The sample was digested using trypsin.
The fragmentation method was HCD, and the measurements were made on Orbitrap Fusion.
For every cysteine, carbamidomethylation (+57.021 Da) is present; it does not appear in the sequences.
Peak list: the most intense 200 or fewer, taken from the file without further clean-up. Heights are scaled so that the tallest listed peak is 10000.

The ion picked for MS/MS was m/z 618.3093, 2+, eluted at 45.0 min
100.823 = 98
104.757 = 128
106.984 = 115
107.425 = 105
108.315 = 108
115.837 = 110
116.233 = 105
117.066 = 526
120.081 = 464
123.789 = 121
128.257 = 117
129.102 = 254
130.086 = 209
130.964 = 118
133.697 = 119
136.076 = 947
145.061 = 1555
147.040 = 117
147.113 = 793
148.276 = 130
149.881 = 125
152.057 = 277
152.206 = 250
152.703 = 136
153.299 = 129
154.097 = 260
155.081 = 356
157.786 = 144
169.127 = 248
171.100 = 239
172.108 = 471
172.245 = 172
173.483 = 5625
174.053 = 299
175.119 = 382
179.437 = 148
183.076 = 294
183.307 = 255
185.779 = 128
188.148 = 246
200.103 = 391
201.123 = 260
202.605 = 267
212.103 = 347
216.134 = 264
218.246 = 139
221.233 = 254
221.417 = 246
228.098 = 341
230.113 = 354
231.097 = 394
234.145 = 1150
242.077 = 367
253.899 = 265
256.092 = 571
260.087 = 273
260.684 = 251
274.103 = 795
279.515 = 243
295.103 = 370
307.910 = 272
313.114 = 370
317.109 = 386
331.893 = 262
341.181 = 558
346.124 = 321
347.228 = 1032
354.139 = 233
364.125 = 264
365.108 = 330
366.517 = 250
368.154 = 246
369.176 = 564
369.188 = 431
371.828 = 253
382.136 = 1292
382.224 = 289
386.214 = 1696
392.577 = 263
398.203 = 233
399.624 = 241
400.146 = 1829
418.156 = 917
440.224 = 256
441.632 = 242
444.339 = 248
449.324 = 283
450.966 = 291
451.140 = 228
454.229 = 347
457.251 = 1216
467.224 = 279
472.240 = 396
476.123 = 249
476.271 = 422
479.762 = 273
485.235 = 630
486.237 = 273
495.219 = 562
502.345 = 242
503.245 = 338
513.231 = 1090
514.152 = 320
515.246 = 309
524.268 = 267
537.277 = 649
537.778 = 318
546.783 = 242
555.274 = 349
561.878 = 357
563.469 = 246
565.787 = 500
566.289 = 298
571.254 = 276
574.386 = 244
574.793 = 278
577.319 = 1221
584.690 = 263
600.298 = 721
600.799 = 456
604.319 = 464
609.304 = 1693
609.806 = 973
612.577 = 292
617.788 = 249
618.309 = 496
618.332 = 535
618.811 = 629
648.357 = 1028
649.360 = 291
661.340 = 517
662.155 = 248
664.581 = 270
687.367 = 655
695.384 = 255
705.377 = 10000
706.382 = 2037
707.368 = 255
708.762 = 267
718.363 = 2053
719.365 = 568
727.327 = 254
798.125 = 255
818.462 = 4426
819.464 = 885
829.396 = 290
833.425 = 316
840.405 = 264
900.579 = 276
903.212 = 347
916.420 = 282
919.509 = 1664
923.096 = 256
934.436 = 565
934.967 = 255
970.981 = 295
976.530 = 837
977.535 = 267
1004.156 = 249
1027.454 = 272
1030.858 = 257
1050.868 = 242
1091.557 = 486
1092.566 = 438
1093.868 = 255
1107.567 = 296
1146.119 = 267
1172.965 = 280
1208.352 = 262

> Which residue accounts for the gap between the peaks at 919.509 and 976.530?
The step is 57.021; glycine (G) has residue mass 57.021 and matches it.

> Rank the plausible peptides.
1. SGN(+0.98)GTIGATELSK (0.99)

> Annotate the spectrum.
a2 (117.07), y1-H2O (129.10), y1-NH3 (130.09), b2 (145.06), y1 (147.11), LS internal (201.12), GAT-H2O internal (212.10), y2-H2O (216.13), GAT internal (230.11), TE internal (231.10), y2 (234.15), b3-H2O (242.08), N(+0.98)GT-H2O internal (256.09), b3 (260.09), N(+0.98)GT internal (274.10), b4 (317.11), y3 (347.23), b5-H2O (400.15), b5 (418.16), y4 (476.27), y10-H2O^2 (479.76), b6-H2O (513.23), y11-H2O^2 (537.28), y11-H2O^2 M+1 (537.78), y12-H2O^2 (565.79), y12-H2O^2 M+1 (566.29), y12^2 (574.79), y5 (577.32), parent-H2O^2 (609.30), parent-H2O^2 M+1 (609.81), parent^2 (618.31), parent^2 M+1 (618.81), y6 (648.36), y6 M+1 (649.36), y7-H2O (687.37), y7 (705.38), y7 M+1 (706.38), y8 (818.46), y8 M+1 (819.46), y9 (919.51), y10 (976.53), y10 M+1 (977.54), y11 (1091.56), y11 M+1 (1092.57)

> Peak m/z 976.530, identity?
mz=976.530; ion=y10; description=the last 10 residues (GTIGATELSK), charge 1+